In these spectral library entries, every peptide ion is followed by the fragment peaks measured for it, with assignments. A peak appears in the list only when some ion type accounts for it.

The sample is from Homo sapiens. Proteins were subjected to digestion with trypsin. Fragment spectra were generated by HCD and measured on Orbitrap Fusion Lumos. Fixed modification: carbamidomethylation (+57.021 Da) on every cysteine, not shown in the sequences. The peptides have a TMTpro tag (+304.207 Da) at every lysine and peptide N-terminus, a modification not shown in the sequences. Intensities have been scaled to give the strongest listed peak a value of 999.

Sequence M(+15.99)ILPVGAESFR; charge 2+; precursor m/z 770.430
120.081 20 imm F
175.119 41 y1
305.214 17 intact tag
409.219 57 y3
452.250 33 b1
501.336 33 b2-CH4SO
565.334 26 b2
614.420 74 b3-CH4SO
666.320 17 y6
678.418 58 b3
738.431 999 precursor-CH4SO^2
845.415 22 y8-NH3
862.441 148 y8
975.525 61 y9
1067.641 19 b8-CH4SO
1088.609 71 y10
Reliability: very high

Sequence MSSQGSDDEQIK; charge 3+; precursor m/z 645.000
305.214 124 intact tag
436.255 197 b1
451.320 999 y1
523.287 126 b2
564.404 385 y2
610.319 124 b3
738.378 203 b4
795.399 112 b5
Reliability: very high